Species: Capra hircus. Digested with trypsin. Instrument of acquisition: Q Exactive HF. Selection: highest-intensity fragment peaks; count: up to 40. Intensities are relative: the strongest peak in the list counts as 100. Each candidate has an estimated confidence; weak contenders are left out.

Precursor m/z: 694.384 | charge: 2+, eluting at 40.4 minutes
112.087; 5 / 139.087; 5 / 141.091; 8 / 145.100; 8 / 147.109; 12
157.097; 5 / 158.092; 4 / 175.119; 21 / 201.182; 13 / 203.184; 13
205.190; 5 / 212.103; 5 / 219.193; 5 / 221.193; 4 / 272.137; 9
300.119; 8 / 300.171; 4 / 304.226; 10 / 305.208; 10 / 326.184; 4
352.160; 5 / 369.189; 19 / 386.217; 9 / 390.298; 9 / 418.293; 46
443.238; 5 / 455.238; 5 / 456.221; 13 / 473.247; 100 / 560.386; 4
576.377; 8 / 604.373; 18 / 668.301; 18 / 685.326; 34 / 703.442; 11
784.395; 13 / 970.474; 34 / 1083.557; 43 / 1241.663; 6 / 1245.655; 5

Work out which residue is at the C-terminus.
R, arginine.

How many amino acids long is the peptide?
A total of 9 residues.

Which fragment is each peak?
mz,ion
175.119,y1+ +R
386.217,y3+ +PN
473.247,y4+ +S
685.326,y6+ +PD
784.395,y7+ +V
970.474,y8+ +W
418.293,b1+ +[iTRAQ8plex]-L
604.373,b2+ +W
703.442,b3+ +V
158.092,y1-NH3+
272.137,y2-NH3+
369.189,y3-NH3+
455.238,y4-H2O+
456.221,y4-NH3+
668.301,y6-NH3+
390.298,a1+
576.377,a2+
212.103,int. PN
300.119,int. PDS
112.087,Imm-R-NH3

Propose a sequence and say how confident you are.
[iTRAQ8plex]-LWVPDSPNR (almost certain)